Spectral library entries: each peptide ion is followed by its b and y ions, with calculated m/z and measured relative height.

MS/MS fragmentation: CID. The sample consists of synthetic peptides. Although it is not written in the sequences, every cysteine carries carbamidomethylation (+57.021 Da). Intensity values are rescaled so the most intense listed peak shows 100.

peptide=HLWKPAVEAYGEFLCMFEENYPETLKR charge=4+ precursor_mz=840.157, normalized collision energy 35
245.1430/1 <b6^3+>
251.1503/7 <b2>
303.2139/1 <y2>
323.6978/2 <y5^2+>
331.6923/2 <b5^2+>
340.8539/2 <y8^3+>
367.2108/1 <b6^2+>
372.2242/5 <y6^2+>
399.2135/2 <b10^3+>
416.2980/2 <y3>
416.7451/7 <b7^2+>
418.2206/2 <b11^3+>
426.8823/2 <y10^3+>
437.2296/7 <b3>
453.7558/4 <y7^2+>
475.9052/2 <y11^3+>
481.2664/7 <b8^2+>
510.2576/1 <b13^3+>
510.7773/3 <y8^2+>
517.3456/21 <y4>
519.5853/2 <y12^3+>
565.3245/4 <b4>
572.9288/4 <y13^3+>
575.2986/6 <y9^2+>
598.3166/16 <b10^2+>
601.2958/3 <b15^3+>
610.6235/5 <y14^3+>
626.8273/7 <b11^2+>
639.8199/4 <y10^2+>
644.9760/3 <b16^3+>
646.3882/5 <y5>
659.6464/5 <y15^3+>
662.3773/6 <b5>
691.3486/11 <b12^2+>
693.9988/9 <b17^3+>
702.6605/5 <y16^3+>
713.3541/11 <y11^2+>
721.6677/3 <y17^3+>
733.4144/7 <b6>
737.0130/7 <b18^3+>
743.4410/46 <y6>
764.8828/24 <b13^2+>
776.0222/13 <y18^3+>
778.8743/13 <y12^2+>
780.0272/5 <b19^3+>
799.7012/13 <y19^3+>
818.0416/16 <b20^3+>
821.4248/34 <b14^2+>
832.4828/4 <b7>
858.8896/22 <y13^2+>
872.3960/5 <b21^3+>
875.7382/3 <y21^3+>
899.4172/3 <y22^3+>
901.4402/15 <b15^2+>
904.7469/4 <b22^3+>
906.5043/10 <y7>
915.4317/27 <y14^2+>
931.7681/7 <y23^3+>
947.7611/5 <b23^3+>
961.5254/7 <b8>
966.9604/14 <b16^2+>
974.4664/17 <y24^3+>
981.4437/15 <b24^3+>
988.9659/35 <y15^2+>
1019.1384/5 <b25^3+>
1020.5472/13 <y8>
1032.5625/10 <b9>
1036.4929/41 <y25^3+>
1040.4946/10 <b17^2+>
1053.4872/28 <y16^2+>
1061.8367/4 <b26^3+>
1074.1876/35 <y26^3+>
1081.9979/100 <y17^2+>
1105.0159/7 <b18^2+>
1149.5898/12 <y9>
1163.5295/57 <y18^2+>
1169.5372/8 <b19^2+>
1195.6259/7 <b10>
1199.0481/36 <y19^2+>
1226.5587/9 <b20^2+>
1252.6473/2 <b11>
1263.5695/22 <y20^2+>
1278.6324/7 <y10>
1308.0903/5 <b21^2+>
1313.1036/3 <y21^2+>
1348.6222/3 <y22^2+>
1381.6899/3 <b12>
1397.1486/41 <y23^2+>
1421.1381/2 <b23^2+>
1425.7009/3 <y11>
1556.7413/1 <y12>

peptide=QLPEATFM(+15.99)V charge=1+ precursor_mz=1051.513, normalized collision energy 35
412.1901/4 <y3>
513.2377/3 <y4>
539.2824/3 <b5>
584.2748/5 <y5>
640.3301/5 <b6>
787.3985/10 <b7>
810.3702/100 <y7>
934.4339/12 <b8>

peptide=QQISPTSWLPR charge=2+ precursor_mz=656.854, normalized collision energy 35
257.1244/5 <b2>
272.1717/46 <y2>
370.2085/6 <b3>
385.2558/30 <y3>
428.7374/19 <y7^2+>
457.2405/3 <b4>
472.2534/14 <y8^2+>
528.7955/6 <y9^2+>
571.3351/11 <y4>
592.8248/2 <y10^2+>
759.4148/4 <y6>
856.4676/100 <y7>
928.4523/3 <b8>
943.4996/41 <y8>
1041.5364/7 <b9>
1056.5836/17 <y9>

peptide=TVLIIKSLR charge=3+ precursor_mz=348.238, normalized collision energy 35
201.1234/9 <b2>
308.7107/2 <y5^2+>
365.2527/2 <y6^2+>
375.2350/2 <y3>
421.7947/100 <y7^2+>
471.3289/7 <y8^2+>